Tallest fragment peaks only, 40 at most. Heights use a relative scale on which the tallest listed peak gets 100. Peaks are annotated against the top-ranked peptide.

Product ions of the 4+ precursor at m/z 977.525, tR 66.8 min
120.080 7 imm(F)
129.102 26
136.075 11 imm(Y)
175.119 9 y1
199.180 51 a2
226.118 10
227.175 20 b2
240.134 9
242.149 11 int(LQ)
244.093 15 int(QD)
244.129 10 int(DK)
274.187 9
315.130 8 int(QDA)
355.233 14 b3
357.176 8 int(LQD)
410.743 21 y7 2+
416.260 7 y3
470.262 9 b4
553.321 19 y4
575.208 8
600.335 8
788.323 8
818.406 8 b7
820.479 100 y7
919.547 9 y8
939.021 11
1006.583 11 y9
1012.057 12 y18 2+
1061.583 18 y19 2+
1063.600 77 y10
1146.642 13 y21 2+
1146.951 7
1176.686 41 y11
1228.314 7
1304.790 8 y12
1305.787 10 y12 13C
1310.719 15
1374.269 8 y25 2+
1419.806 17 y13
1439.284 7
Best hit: LLQDANYNVEKAQQGIVFLDEVDKIGSVPGIHQLR, probability 0.99
Modifications: none
Formula: C174H280N48O54
Monoisotopic mass: 3906.0640 Da
Bond coverage: 18 of 34
Protein: ATP-dependent clpX-like chaperone, mitochondrial (CLPX, O76031)
Protein positions: 339-373
Precursor neutral mass: 3906.071 Da
Stretches of unproven order: A5-Y7, N8-E10, K11-Q14, G15-I16, F18-V22, P29-I31, Q33-L34

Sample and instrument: This one is from Homo sapiens. Recorded for this sample: clinical group: histologically normal; time: fetal; material: ovary; extract: basic reversed-phase peptide fractionation; method: basic reversed-phase fractionation, LTQ Orbitrap Elite; fraction: 01. The protease used was trypsin. Note that fragmentation was by HCD.